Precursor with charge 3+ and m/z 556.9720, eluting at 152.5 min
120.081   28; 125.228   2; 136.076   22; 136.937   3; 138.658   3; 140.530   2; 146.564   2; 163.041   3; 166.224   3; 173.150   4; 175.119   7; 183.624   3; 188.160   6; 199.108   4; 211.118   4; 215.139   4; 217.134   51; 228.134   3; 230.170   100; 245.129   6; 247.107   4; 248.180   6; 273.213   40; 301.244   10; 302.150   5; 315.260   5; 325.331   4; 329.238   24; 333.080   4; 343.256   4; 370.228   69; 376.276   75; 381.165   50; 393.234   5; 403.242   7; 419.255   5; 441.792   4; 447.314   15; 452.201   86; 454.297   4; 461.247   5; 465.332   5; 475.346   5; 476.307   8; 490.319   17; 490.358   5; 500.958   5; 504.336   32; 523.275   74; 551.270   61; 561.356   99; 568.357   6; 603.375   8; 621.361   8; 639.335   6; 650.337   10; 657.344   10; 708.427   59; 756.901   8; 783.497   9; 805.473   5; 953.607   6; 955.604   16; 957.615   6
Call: [+229.1629]-C[+47.9847]AVVDVPFGGAK[+229.1629]
Match confidence: 90%
Modified residues: a TMT 6/10/11-plex tag on the N-terminus, trioxidation on C1 and a TMT 6/10/11-plex tag on K12
Calculated mass: 1667.8958 Da
Precursor mass error: -1.0 ppm
Intensity explained: 66%
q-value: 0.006
Neutral mass: 1667.894 Da
Order not shown by the fragments: D5-V6
Assignments: immonium F (120.08) | PF-28 internal (217.13) | tag ion (230.17) | PF internal (245.13) | PFG internal (302.15) | y1 (376.28) | b1 (381.17) | y6(2+) (403.24) | y2 (447.31) | b2 (452.20) | y3 (504.34) | a3 (523.28) | b3 (551.27) | y4 (561.36) | b4 (650.34) | y5 (708.43) | y6 (805.47)

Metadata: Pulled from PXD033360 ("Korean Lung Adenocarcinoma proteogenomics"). Species: Homo sapiens. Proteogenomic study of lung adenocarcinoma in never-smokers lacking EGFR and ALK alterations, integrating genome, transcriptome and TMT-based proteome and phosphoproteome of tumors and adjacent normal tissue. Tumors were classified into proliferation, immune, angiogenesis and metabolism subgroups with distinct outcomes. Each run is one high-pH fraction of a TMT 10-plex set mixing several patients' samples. Recorded for this sample: material: lung tissue; clinical group: never-smoker lung adenocarcinoma without EGFR or ALK alteration; extract: tryptic peptides, high-pH reversed-phase fraction, global proteome; fraction: 12. The digestion used trypsin. Instrument: Q Exactive, HCD.